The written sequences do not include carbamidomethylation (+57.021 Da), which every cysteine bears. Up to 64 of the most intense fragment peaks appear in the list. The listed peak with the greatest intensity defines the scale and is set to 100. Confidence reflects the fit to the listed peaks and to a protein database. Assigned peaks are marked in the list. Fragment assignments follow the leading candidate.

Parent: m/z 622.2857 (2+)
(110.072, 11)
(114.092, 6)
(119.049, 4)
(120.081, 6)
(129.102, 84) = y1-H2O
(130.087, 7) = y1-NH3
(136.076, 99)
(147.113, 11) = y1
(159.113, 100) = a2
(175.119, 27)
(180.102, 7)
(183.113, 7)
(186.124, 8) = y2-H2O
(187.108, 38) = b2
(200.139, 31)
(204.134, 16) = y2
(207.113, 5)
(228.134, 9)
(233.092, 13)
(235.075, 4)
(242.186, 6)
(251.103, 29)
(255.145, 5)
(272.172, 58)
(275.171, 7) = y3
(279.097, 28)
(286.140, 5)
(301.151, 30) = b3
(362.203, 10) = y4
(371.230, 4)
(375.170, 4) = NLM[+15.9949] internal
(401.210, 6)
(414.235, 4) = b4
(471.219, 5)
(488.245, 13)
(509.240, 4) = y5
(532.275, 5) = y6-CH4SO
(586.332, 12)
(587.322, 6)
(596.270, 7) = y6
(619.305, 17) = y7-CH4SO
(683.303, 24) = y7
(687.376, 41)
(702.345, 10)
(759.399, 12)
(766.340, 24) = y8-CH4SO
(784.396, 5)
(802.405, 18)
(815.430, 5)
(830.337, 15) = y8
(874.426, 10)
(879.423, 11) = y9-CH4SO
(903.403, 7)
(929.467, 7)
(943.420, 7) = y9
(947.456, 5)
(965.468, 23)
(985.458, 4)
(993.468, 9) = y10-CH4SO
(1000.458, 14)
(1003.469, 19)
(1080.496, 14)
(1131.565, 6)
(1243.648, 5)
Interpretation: SVNLM[+15.9949]SSM[+15.9949]SAGK
Conf.: secure
Explained intensity: 42%; Cleavages seen: 10 of 11; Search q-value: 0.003; Observed mass: 1242.557 Da; Order taken from the database: S1-V2

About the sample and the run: Species in the dataset: Spodoptera frugiperda and Trichoplusia ni. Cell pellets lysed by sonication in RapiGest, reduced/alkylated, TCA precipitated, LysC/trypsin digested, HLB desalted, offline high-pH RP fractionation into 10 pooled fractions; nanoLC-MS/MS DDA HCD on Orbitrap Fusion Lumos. Sample conditions: strain: Sf21; material: cells; extract: tryptic peptides, high pH reversed-phase prefractionated; method: MaxQuant Andromeda peak list, HCD FTMS. enzyme=trypsin. Where isotope peaks gave a fragment's charge, it was converted to its singly charged m/z.